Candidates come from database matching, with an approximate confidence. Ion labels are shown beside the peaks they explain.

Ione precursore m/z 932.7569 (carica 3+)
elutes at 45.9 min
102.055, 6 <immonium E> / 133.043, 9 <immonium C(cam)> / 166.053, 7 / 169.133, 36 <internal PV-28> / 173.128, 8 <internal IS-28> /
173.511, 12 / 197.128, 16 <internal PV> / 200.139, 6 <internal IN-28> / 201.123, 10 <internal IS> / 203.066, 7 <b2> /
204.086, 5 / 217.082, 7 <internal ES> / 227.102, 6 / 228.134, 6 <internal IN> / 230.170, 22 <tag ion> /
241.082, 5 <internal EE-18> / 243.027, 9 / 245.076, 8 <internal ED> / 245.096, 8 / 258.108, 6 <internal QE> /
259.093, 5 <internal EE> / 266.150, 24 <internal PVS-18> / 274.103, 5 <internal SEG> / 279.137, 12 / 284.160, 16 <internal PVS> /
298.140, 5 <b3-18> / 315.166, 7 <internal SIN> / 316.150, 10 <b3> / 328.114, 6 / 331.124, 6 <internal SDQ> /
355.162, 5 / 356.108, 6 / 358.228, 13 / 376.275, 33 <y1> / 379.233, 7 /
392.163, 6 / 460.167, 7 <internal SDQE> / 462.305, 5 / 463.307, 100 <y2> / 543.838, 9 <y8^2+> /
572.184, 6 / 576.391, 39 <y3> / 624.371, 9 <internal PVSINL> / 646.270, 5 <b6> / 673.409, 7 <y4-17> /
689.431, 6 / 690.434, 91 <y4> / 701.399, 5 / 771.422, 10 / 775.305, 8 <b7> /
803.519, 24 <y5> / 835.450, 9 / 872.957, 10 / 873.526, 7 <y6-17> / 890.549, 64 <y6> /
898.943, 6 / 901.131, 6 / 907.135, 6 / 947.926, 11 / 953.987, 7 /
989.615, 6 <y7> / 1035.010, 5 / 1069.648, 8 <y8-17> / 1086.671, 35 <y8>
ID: SDISDQEEDEESEGC(+57.02)PVSINLSK(+229.16) (prob. 99%)
Mods: carbamidomethylation on C15 and a TMT 6/10/11-plex tag on K23 | Theoretical neutral mass: 2795.2494 Da | Source protein: Pericentriolar material 1 protein (PCM1, Q15154) | Residues: 1765-1787 | Taxon: Homo sapiens | Precursor neutral mass: 2795.249 Da

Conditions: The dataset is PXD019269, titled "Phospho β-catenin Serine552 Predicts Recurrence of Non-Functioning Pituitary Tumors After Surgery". This one is from Homo sapiens. The sample: material: pituitary tumour tissue; clinical group: non-functioning pituitary tumour; extract: TiO2 phosphopeptide enrichment; tmt channels: non-invasive/non-recurrent (126), invasive (127, 129), recurrent (130); fraction: bRPLC fraction 7. The proteins were cleaved with trypsin. Instrument = LTQ Orbitrap; fragmentation = HCD.